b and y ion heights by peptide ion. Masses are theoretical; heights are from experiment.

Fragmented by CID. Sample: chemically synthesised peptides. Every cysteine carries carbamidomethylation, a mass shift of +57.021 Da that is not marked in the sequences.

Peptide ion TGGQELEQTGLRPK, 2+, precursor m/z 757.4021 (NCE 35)
{244.166, 14} [y2]
{344.156, 10} [b4]
{400.267, 29} [y3]
{473.199, 11} [b5]
{513.351, 10} [y4]
{521.306, 3} [y9^2+]
{570.372, 57} [y5]
{586.283, 12} [b6]
{635.823, 9} [b12^2+]
{649.857, 11} [y11^2+]
{671.420, 65} [y6]
{678.367, 52} [y12^2+]
{684.349, 4} [b13^2+]
{706.878, 22} [y13^2+]
{715.326, 13} [b7]
{799.478, 79} [y7]
{843.384, 7} [b8]
{928.521, 100} [y8]
{944.432, 8} [b9]
{1001.453, 3} [b10]
{1041.605, 74} [y9]
{1114.537, 8} [b11]
{1170.648, 34} [y10]
{1270.639, 78} [b12]
{1355.728, 1} [y12]

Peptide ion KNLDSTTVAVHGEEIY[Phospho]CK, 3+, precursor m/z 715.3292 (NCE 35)
{236.132, 2} [b4^2+]
{243.145, 3} [b2]
{307.143, 6} [y2]
{330.172, 1} [b6^2+]
{356.229, 3} [b3]
{396.654, 1} [y5^2+]
{430.230, 2} [b8^2+]
{465.748, 2} [b9^2+]
{471.256, 9} [b4]
{489.686, 3} [y7^2+]
{515.282, 2} [b10^2+]
{550.173, 21} [y3]
{558.288, 45} [b5]
{583.812, 21} [b11^2+]
{607.749, 8} [y9^2+]
{612.323, 10} [b12^2+]
{643.268, 20} [y10^2+]
{659.336, 8} [b6]
{663.257, 15} [y4]
{676.844, 22} [b13^2+]
{692.802, 12} [y11^2+]
{741.365, 8} [b14^2+]
{743.326, 7} [y12^2+]
{760.384, 3} [b7]
{792.300, 6} [y5]
{793.850, 10} [y13^2+]
{797.907, 12} [b15^2+]
{837.366, 34} [y14^2+]
{859.452, 7} [b8]
{894.879, 19} [y15^2+]
{919.422, 23} [b16^2+]
{921.342, 8} [y6]
{930.489, 11} [b9]
{951.421, 17} [y16^2+]
{978.364, 47} [y7]
{999.437, 10} [b17^2+]
{1008.443, 100} [y17^2+]
{1029.557, 24} [b10]
{1115.423, 20} [y8]
{1166.616, 1} [b11]
{1214.491, 4} [y9]
{1285.528, 7} [y10]
{1384.597, 1} [y11]

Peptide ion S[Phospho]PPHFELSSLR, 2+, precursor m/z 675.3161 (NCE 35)
{265.058, 4} [b2]
{288.203, 10} [y2]
{323.623, 2} [b5^2+]
{352.701, 2} [y6^2+]
{362.111, 5} [b3]
{375.235, 15} [y3]
{388.144, 62} [b6^2+]
{426.235, 6} [y7^2+]
{444.686, 4} [b7^2+]
{462.267, 8} [y4]
{488.202, 25} [b8^2+]
{494.764, 20} [y8^2+]
{499.170, 9} [b4]
{531.718, 10} [b9^2+]
{543.291, 38} [y9^2+]
{575.351, 20} [y5]
{588.260, 10} [b10^2+]
{591.817, 100} [y10^2+]
{704.394, 15} [y6]
{775.281, 5} [b6]
{851.462, 14} [y7]
{888.365, 9} [b7]
{975.397, 6} [b8]
{988.521, 63} [y8]
{1062.429, 2} [b9]
{1085.574, 6} [y9]
{1175.513, 8} [b10]

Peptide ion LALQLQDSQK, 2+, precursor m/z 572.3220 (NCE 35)
{185.128, 9} [b2]
{275.171, 2} [y2]
{298.213, 11} [b3]
{362.203, 15} [y3]
{423.719, 4} [y7^2+]
{426.271, 18} [b4]
{477.230, 26} [y4]
{480.261, 100} [y8^2+]
{515.780, 6} [y9^2+]
{539.355, 17} [b5]
{605.289, 41} [y5]
{667.414, 11} [b6]
{718.373, 60} [y6]
{782.441, 11} [b7]
{846.432, 35} [y7]
{869.473, 2} [b8]
{959.516, 26} [y8]
{997.531, 7} [b9]
{1030.553, 4} [y9]

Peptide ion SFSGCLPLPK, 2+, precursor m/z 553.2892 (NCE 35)
{235.108, 24} [b2]
{244.166, 24} [y2]
{284.197, 2} [y5^2+]
{322.140, 7} [b3]
{357.250, 6} [y3]
{364.212, 2} [y6^2+]
{379.161, 3} [b4]
{392.723, 2} [y7^2+]
{436.239, 27} [y8^2+]
{454.302, 27} [y4]
{509.773, 4} [y9^2+]
{539.192, 10} [b5]
{567.386, 12} [y5]
{652.276, 12} [b6]
{727.417, 9} [y6]
{749.329, 4} [b7]
{784.439, 23} [y7]
{862.413, 34} [b8]
{871.471, 100} [y8]
{959.466, 5} [b9]

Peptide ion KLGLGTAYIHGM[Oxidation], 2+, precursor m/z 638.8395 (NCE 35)
{223.075, 13} [y2]
{242.186, 11} [b2]
{299.208, 3} [b3]
{360.134, 48} [y3]
{412.292, 15} [b4]
{433.197, 1} [y8^2+]
{469.313, 6} [b5]
{473.218, 19} [y4]
{489.739, 3} [y9^2+]
{527.806, 88} [b10^2+]
{556.317, 50} [b11^2+]
{570.361, 10} [b6]
{574.792, 15} [y11^2+]
{641.398, 2} [b7]
{707.318, 24} [y6]
{804.461, 22} [b8]
{808.366, 21} [y7]
{865.387, 71} [y8]
{917.545, 100} [b9]
{978.471, 11} [y9]
{1035.493, 68} [y10]
{1054.604, 43} [b10]
{1111.626, 7} [b11]
{1148.577, 36} [y11]

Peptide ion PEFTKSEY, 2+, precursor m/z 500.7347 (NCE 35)
{182.081, 11} [y1]
{227.103, 43} [b2]
{345.676, 3} [b6^2+]
{374.171, 11} [b3]
{387.687, 2} [y6^2+]
{398.156, 3} [y3]
{410.198, 23} [b7^2+]
{475.219, 8} [b4]
{526.251, 9} [y4]
{603.314, 9} [b5]
{627.298, 21} [y5]
{690.346, 3} [b6]
{774.367, 100} [y6]
{819.388, 12} [b7]
{903.409, 20} [y7]

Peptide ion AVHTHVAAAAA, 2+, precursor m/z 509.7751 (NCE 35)
{161.092, 3} [y2]
{232.129, 2} [y3]
{303.166, 2} [y4]
{358.696, 1} [b7^2+]
{374.203, 1} [y5]
{394.214, 6} [b8^2+]
{424.722, 7} [y9^2+]
{429.733, 64} [b9^2+]
{465.251, 100} [b10^2+]
{473.272, 4} [y6]
{474.257, 9} [y10^2+]
{645.347, 2} [b6]
{716.384, 5} [b7]
{787.421, 8} [b8]
{858.458, 12} [b9]
{929.495, 1} [b10]

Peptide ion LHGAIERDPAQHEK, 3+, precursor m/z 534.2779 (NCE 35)
{251.150, 18} [b2]
{308.172, 2} [b3]
{355.185, 2} [y6^2+]
{446.735, 13} [b8^2+]
{490.749, 8} [y8^2+]
{492.293, 4} [b5]
{555.270, 2} [y9^2+]
{594.810, 1} [b11^2+]
{612.310, 5} [y5]
{647.331, 7} [y11^2+]
{663.339, 2} [b12^2+]
{675.842, 100} [y12^2+]
{709.363, 16} [y6]
{727.860, 8} [b13^2+]
{744.371, 6} [y13^2+]
{892.464, 2} [b8]